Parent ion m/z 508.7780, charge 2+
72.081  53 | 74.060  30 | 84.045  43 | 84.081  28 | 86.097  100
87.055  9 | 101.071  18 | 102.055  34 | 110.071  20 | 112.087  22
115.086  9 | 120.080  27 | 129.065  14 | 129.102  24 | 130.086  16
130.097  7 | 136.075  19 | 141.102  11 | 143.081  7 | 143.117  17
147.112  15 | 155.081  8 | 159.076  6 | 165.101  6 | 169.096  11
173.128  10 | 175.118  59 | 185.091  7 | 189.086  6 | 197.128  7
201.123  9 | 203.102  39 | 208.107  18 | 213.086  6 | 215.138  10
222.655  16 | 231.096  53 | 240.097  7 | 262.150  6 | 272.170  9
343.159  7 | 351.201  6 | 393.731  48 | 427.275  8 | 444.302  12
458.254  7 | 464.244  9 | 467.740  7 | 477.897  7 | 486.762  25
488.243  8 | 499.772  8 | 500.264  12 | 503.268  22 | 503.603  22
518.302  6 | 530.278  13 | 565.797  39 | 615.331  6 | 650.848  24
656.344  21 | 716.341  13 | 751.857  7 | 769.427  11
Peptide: TEINDLRR
ID confidence: 0.95
Elemental formula: C41H73N15O15 | Mass error: +0.4 ppm | Cleavages seen: 4 of 7 | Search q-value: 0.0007 | Precursor neutral mass: 1015.541 Da | Order not shown by the fragments: I3-D5, L6-R7
Fragment annotation:
86.097: L/I immonium
175.118: y1
231.096: b2
393.731: y6²⁺
84.045: E-H2O immonium
203.102: a2
102.055: E immonium
74.060: a1
112.087: R-NH3 immonium
656.344: y5-NH3
444.302: y3
500.264: p-NH3²⁺
769.427: y6-NH3
87.055: N immonium
499.772: p-H2O²⁺
427.275: y3-NH3
458.254: y7²⁺
343.159: internal IND
213.086: b2-H2O

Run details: Biological source: Sparus aurata. Recorded for this sample: material: skin mucus; treatment: hypoxia. Digest: trypsin. Instrument of acquisition: Q Exactive.